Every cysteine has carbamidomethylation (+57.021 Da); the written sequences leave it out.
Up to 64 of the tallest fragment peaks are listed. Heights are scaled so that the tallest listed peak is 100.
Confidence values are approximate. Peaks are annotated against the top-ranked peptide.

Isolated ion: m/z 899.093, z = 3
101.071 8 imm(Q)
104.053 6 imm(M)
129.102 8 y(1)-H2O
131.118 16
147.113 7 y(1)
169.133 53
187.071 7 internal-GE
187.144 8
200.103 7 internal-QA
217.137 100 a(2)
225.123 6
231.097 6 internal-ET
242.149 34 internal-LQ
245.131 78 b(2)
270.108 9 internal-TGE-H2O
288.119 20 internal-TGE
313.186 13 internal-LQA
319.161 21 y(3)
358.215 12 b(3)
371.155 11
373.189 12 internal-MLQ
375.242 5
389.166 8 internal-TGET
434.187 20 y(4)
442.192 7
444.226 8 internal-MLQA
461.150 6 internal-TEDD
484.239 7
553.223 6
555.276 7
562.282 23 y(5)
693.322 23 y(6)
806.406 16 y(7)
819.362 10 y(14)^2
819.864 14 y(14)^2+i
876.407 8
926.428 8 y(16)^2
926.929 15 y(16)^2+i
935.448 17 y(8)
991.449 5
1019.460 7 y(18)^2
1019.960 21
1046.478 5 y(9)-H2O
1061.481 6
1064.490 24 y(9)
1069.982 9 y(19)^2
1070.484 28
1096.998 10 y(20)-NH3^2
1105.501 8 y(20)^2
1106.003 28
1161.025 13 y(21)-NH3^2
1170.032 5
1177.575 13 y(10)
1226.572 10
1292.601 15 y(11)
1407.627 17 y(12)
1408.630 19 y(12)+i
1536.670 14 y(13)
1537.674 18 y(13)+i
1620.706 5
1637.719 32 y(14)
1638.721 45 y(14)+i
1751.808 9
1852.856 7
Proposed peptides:
#1 IMLQATGETITEDDIEELMKDGDK: high
Molecular formula: C112H187N27O45S2; Calculated monoisotopic mass: 2694.2616 Da; Explained intensity: 75%; Cleavages seen: 19 of 23; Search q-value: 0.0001; Observed mass: 2694.257 Da; Order not shown by the fragments: I1-M2, G7-E8, T9-I10, G22-D23

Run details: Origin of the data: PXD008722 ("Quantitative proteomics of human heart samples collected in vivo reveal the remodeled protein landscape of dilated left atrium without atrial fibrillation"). The sample under study is from Homo sapiens. Experimental condition: material: right atrium biopsy; clinical group: mitral valve regurgitation; fraction: 4. Proteins were subjected to digestion with trypsin. Acquired on Q Exactive with HCD.